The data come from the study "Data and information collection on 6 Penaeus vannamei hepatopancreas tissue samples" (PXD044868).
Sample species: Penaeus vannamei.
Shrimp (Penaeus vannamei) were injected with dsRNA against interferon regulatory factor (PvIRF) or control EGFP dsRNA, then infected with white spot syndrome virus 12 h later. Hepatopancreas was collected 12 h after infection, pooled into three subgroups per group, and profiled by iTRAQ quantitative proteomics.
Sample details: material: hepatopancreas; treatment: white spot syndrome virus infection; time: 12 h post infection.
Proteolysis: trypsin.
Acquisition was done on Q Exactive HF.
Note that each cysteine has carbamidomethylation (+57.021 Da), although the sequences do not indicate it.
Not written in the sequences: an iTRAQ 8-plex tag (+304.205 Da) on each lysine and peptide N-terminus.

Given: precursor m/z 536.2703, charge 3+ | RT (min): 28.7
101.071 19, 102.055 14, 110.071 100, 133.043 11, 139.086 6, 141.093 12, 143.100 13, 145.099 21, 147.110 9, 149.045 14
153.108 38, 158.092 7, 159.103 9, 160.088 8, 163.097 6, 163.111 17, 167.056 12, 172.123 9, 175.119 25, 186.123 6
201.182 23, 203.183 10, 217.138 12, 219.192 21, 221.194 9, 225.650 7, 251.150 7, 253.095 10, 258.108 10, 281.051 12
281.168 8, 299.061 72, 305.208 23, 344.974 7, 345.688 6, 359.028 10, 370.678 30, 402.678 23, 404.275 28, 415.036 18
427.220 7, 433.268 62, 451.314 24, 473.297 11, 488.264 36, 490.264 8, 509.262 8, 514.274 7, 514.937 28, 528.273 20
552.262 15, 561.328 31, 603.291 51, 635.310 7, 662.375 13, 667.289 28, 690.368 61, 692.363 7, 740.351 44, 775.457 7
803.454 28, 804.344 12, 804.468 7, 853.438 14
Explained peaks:
m/z 110.071: Imm-H
m/z 433.268: b1
m/z 690.368: b3
m/z 603.291: y5-64
m/z 740.351: y6-64
m/z 488.264: y4-64
m/z 561.328: b2
m/z 370.678: y6-64(2+)
m/z 514.937: p-64(3+)
m/z 803.454: b4
m/z 667.289: y5
m/z 175.119: y1
m/z 402.678: y6(2+)
m/z 528.273: b6(2+)
m/z 101.071: Imm-Q
m/z 552.262: y4
m/z 853.438: y7-64
m/z 102.055: Imm-E
m/z 662.375: a3
m/z 804.344: y6
m/z 775.457: a4
m/z 158.092: y1-17
Top candidate: QQELHDM[Oxidation]MVR (prob. 0.50); QQELHDMM[Oxidation]VR (prob. 0.50)
From protein: Moesin/ezrin/radixin homolog 1 (C7M84_016573, A0A3R7PAT7)
Precursor neutral mass: 1605.789 Da